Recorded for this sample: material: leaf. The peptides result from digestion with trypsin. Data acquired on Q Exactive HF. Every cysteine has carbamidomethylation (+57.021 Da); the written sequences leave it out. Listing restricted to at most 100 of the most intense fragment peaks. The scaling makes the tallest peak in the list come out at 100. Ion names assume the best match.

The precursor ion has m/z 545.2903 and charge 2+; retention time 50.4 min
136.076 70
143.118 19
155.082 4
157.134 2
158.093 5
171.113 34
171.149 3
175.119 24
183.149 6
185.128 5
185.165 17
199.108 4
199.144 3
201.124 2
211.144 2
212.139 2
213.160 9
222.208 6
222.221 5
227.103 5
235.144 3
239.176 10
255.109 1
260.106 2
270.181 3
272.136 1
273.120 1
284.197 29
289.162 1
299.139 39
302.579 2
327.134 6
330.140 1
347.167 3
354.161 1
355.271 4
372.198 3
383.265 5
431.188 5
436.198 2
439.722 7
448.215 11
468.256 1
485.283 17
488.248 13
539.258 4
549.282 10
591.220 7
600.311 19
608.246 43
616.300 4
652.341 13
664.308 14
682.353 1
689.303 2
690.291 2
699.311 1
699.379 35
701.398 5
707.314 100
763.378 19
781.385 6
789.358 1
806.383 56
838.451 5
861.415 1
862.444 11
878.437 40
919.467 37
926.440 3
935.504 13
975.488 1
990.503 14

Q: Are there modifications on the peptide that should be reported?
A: No modification to report.

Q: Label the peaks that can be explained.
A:
a2: 143.12
AL-CO internal: 157.13
y1-NH3: 158.09
b2: 171.11
VV-CO internal: 171.15
y1: 175.12
AL internal: 185.13
LV-CO internal: 185.17
VV internal: 199.14
LV internal: 213.16
VC internal: 260.11
y2-H2O: 272.14
y2-NH3: 273.12
b3: 284.20
y3-NH3: 330.14
y3: 347.17
y6^2: 354.16
a4: 355.27
b4: 383.27
y4-NH3: 431.19
y4: 448.22
y5-NH3: 591.22
y5: 608.25
y6-H2O: 689.30
y6-NH3: 690.29
y6: 707.31
y7-NH3: 789.36
y7: 806.38
y8: 919.47
y9: 990.50

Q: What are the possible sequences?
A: {"VALVVCTGDR": 0.99}

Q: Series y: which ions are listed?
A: y1, y3, y4, y5, y6, y7, y8 and y9.